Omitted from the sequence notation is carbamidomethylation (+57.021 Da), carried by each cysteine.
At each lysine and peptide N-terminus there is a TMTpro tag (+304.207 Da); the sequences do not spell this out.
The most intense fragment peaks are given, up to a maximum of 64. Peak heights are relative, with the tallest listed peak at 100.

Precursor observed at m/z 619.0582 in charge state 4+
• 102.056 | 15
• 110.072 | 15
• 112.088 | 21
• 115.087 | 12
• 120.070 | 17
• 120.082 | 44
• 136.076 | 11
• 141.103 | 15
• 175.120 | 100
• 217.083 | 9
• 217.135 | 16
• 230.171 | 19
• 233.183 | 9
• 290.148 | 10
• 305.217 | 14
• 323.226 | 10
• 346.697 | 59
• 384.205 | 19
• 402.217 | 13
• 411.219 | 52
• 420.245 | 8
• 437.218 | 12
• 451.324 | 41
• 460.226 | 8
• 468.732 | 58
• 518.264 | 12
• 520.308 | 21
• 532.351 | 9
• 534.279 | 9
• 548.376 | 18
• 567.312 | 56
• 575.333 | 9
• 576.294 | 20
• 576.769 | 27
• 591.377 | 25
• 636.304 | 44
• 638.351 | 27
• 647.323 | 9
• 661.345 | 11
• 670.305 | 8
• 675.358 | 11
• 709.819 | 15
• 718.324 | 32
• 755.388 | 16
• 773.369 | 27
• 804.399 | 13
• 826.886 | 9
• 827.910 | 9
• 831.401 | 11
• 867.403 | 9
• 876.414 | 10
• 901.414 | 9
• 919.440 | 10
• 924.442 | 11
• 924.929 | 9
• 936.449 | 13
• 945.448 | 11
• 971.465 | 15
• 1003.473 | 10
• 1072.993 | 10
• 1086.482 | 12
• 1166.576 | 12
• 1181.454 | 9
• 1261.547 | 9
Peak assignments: {"imm. E": 102.056, "imm. R-NH3": 112.088, "imm. F": 120.082, "y1": 175.120, "int(DT)": 217.083, "y2": 290.148, "tag ion": 305.217, "y5²⁺": 346.697, "y6-H2O²⁺": 402.217, "y6²⁺": 411.219, "y3": 437.218, "y7²⁺": 468.732, "b2": 567.312, "y4-NH3": 576.294, "y9²⁺": 576.769, "y16³⁺": 636.304, "b3": 638.351, "b9²⁺": 661.345, "y5-NH3": 675.358, "y12-NH3²⁺": 709.819, "y12²⁺": 718.324, "y6-NH3": 804.399, "b12²⁺": 826.886, "y7-NH3": 919.440, "y7": 936.449, "y16-NH3²⁺": 945.448}
Peptide candidates:
1. FDAPFRPADTDDEVRFDR (very strong)
Molecular formula: C103[13C]7H162N28[15N]2O35
Theoretical neutral mass: 2472.1994 Da
Error: +1.7 ppm
Intensity explained: 58%
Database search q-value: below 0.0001
Protein: Metabotropic glutamate receptor 2 (Grm2, Q14BI2)
Species: Mus musculus
Residues the ladder does not order: F1-D2, P4-R6, P7-D9, T10-D11, V14-R15

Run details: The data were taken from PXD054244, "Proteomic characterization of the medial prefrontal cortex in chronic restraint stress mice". Organism: Mus musculus. Protease: trypsin. Source instrument: Orbitrap Fusion Lumos.